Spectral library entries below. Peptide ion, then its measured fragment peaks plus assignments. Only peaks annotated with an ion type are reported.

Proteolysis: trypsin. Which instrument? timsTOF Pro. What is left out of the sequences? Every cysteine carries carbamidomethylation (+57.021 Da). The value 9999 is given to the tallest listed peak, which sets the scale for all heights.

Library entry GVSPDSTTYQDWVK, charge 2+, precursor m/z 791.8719
#1 300.116 (431) SPD internal
#2 432.260 (297) y3
#3 547.284 (586) y4
#4 675.349 (487) y5
#5 838.408 (1916) y6
#6 939.453 (1361) y7
#7 1040.498 (1145) y8
#8 1127.531 (338) y9
#9 1128.537 (467) y9 isotope
#10 1242.553 (1036) y10
#11 1321.595 (1106) y11-H2O
#12 1339.612 (9999) y11
#13 1408.631 (1106) y12-H2O
#14 1426.644 (6381) y12
Estimated confidence: 99%

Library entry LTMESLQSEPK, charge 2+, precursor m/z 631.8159
#1 328.167 (691) b3-H2O
#2 348.121 (1606) MES internal
#3 355.196 (972) y3-H2O
#4 460.237 (3137) y4
#5 544.242 (592) b5-H2O
#6 562.251 (550) b5
#7 571.263 (648) y5-NH3
#8 575.279 (437) y10²⁺
#9 588.294 (2269) y5
#10 701.380 (2241) y6
#11 770.397 (888) y7-H2O
#12 788.414 (7577) y7
#13 803.396 (754) b7
#14 899.441 (1212) y8-H2O
#15 917.456 (9999) y8
#16 1048.497 (9130) y9
#17 1149.540 (1444) y10
Estimated confidence: 99%

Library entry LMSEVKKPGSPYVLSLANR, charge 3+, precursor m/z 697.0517
#1 332.162 (527) b3
#2 360.196 (411) y3
#3 443.194 (1185) b4-H2O
#4 473.280 (416) y4
#5 560.312 (7363) y5
#6 637.353 (322) y12²⁺
#7 659.345 (997) b12²⁺
#8 673.395 (9999) y6
#9 772.464 (5497) y7
#10 879.498 (854) y16²⁺
#11 914.495 (1055) y17-NH3²⁺
#12 935.524 (3222) y8
#13 980.017 (536) y18-NH3²⁺
#14 1628.937 (2240) y15
#15 1845.020 (7250) y17
#16 1976.057 (3039) y18
Estimated confidence: 99%

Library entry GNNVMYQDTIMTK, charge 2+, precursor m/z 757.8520
#1 269.087 (535) b3-NH3
#2 286.113 (743) b3
#3 357.189 (2217) a4
#4 368.155 (1806) b4-NH3
#5 379.199 (1064) y3
#6 385.182 (1123) b4
#7 492.282 (832) y4
#8 499.201 (624) b5-NH3
#9 508.200 (814) YQDT internal
#10 516.219 (701) b5
#11 593.330 (1456) y5
#12 708.360 (2673) y6
#13 818.399 (541) y7-H2O
#14 836.418 (3244) y7
#15 999.481 (9999) y8
#16 1130.518 (9447) y9
#17 1229.586 (1105) y10
Estimated confidence: 99%

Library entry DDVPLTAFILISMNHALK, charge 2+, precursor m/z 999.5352
#1 209.100 (222) HA internal
#2 302.132 (471) a3
#3 330.128 (467) b3
#4 331.231 (340) y3
#5 383.228 (937) PLTA internal
#6 427.182 (518) b4
#7 530.296 (1143) PLTAF internal
#8 623.299 (700) b6-H2O
#9 641.310 (763) b6
#10 643.377 (1780) PLTAFI internal
#11 670.370 (241) y12-H2O²⁺
#12 694.336 (1036) b7-H2O
#13 729.906 (712) y13²⁺
#14 800.405 (5766) y7
#15 859.417 (1716) b8
#16 913.487 (1326) y8
#17 954.496 (202) b9-H2O
#18 972.509 (526) b9
#19 1026.573 (1852) y9
#20 1085.588 (439) b10
#21 1139.649 (890) y10
#22 1198.658 (380) b11
#23 1286.728 (1147) y11
#24 1357.761 (585) y12
#25 1458.811 (716) y13
#26 1650.920 (1282) y15-H2O
#27 1668.947 (9999) y15
#28 1998.062 (9804) parent
Estimated confidence: 99%